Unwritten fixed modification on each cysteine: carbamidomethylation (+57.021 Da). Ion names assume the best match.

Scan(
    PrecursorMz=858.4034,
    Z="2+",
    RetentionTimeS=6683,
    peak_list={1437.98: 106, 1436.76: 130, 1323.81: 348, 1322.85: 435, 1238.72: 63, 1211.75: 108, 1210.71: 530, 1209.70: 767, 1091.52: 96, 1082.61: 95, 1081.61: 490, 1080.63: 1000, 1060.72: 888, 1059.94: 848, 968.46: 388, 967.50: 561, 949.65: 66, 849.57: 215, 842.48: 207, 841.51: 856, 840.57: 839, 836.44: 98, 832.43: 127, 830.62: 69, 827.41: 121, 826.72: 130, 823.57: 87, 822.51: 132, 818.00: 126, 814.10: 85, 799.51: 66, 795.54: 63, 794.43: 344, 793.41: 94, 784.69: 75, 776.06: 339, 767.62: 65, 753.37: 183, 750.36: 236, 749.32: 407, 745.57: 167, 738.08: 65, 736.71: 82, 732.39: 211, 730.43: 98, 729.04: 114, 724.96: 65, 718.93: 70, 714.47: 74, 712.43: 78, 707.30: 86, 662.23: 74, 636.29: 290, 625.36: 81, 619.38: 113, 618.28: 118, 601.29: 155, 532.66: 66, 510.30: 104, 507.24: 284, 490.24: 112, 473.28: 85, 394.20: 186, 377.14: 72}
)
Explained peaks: y3 +NNM[Oxidation] = 394.20, y4 +L = 507.24, y5 +E = 636.29, y6 +L = 749.32, y9 +QTL = 1091.52, b4 = 510.30, b5 +D = 625.36, b6 +Q = 753.37, b8 +TL = 967.50, b9 +L = 1080.63, b10 +E = 1209.70, b11 +L = 1322.85, b12 +N = 1436.76, b12^2 = 718.93, b13^2 +N = 776.06, y3-NH3 = 377.14, y4-NH3 = 490.24, y5-H2O = 618.28, y6-NH3 = 732.39, b7-H2O = 836.44, b8-H2O = 949.65, prec-H2O^2 = 849.57, y6+i = 750.36, b8+i = 968.46, b9+i = 1081.61, b10+i = 1210.71, b11+i = 1323.81
Sequence: HQMLDQTLLELNNM[Oxidation]
Reliability: 99%
Other contenders: -
Modified residues: oxidation on M14; Elemental formula: C71H118N20O25S2; Calculated monoisotopic mass: 1714.8018 Da; Matched intensity: 53%; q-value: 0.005; Order taken from the database: H1-L4, T7-L8

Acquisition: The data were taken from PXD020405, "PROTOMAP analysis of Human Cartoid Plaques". This one is from Homo sapiens. The peptides result from digestion with trypsin. The experiment used CID for fragmentation. Fragment masses are of low resolution, good to about 0.5 m/z.